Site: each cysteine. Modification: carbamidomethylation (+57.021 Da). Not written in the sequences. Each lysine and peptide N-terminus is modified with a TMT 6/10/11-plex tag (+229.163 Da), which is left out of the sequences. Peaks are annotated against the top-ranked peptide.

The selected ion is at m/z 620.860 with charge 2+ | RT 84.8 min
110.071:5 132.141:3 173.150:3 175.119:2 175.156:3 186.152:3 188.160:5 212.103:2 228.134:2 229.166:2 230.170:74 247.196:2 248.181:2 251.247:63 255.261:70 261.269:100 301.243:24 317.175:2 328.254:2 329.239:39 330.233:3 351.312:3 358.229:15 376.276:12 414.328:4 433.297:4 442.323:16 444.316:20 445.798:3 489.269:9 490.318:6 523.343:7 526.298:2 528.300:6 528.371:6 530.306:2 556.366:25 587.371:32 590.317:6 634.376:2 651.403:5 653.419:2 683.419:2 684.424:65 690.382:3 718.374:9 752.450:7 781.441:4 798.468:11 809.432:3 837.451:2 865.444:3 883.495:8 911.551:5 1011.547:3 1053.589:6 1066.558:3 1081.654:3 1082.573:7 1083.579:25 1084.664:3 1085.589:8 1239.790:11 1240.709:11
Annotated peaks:
376.276	y1+ +K
433.297	y2+ +G
651.403	y4+ +AF
752.450	y5+ +T
883.495	y6+ +M
358.229	b1+ +Q
489.269	b2+ +M
590.317	b3+ +T
865.444	b6+ +AFG
634.376	y4-NH3+
330.233	a1+
837.451	a6+
1240.709	parent+
230.170	whole tag
Suggested sequence: QMTAFGK, 0.90
Modifications: only the fixed ones | Elemental formula: C50[13C]8H95N11[15N]2O14S | Monoisotopic mass: 1239.7051 Da | Backbone bonds with an ion: 5 of 6 | Protein: Uncharacterized protein (MGAL_10B039132, A0A8B6E984) | Species: Mytilus galloprovincialis | Observed mass: 1239.705 Da

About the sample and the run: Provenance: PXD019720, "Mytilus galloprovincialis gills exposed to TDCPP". The biological source of the sample is Mytilus galloprovincialis. Sample details: run type: fraction series; material: gills; mixed conditions: control, solvent control (acetone) and TDCPP 10 µg/L at 7 and 28 days; extract: high pH reversed-phase peptide fraction; fraction: fraction 7. enzyme=trypsin. MS used: LTQ Orbitrap Elite.